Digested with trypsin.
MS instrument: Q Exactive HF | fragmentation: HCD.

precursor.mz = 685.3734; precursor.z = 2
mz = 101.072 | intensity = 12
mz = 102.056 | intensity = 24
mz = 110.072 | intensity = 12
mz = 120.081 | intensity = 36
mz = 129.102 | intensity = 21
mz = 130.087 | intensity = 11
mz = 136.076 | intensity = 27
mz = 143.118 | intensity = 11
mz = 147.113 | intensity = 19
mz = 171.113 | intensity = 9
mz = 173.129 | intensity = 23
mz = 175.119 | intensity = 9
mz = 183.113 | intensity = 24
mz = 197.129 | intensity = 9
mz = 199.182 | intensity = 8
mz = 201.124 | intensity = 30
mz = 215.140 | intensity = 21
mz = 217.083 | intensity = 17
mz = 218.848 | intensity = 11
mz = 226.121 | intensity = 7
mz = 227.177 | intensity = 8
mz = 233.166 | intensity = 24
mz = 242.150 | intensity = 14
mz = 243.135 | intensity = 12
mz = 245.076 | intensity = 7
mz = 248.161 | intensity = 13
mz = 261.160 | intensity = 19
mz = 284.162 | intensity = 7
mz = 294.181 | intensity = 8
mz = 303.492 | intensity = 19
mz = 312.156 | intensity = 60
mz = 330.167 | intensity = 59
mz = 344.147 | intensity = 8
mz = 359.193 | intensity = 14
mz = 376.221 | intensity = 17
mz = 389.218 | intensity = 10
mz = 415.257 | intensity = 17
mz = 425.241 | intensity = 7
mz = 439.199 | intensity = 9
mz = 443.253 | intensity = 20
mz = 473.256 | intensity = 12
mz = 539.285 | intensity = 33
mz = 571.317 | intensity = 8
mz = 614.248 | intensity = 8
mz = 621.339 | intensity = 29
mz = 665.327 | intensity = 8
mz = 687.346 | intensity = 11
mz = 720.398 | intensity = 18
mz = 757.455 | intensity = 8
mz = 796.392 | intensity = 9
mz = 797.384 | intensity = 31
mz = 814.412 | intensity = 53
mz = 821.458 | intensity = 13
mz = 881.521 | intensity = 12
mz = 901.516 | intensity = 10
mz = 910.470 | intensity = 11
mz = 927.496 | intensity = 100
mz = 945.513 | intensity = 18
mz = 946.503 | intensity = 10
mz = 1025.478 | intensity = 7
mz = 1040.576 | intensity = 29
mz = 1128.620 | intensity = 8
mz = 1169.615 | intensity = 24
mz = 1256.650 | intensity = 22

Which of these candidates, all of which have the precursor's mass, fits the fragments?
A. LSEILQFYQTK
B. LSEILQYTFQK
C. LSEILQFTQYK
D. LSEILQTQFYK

A, sequence LSEILQFYQTK.

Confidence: 99%
Peak labels:
ion	m/z
imm. Q	101.072
imm. E	102.056
imm. F	120.081
y1-H2O	129.102
y1-NH3	130.087
imm. Y	136.076
y1	147.113
a2	173.129
b2-H2O	183.113
int(IL-CO)	199.182
b2	201.124
int(EI-CO)	215.140
int(SE)	217.083
int(IL)	227.177
int(LQ)	242.150
int(EI)	243.135
y2	248.161
b3-H2O	312.156
b3	330.167
y3-NH3	359.193
y3	376.221
int(LQF)	389.218
a4	415.257
b4-H2O	425.241
int(QFY)	439.199
b4	443.253
y4	539.285
y6-H2O	796.392
y6-NH3	797.384
y6	814.412
y7-NH3	910.470
y7	927.496
y8	1040.576
y9	1169.615
y10	1256.650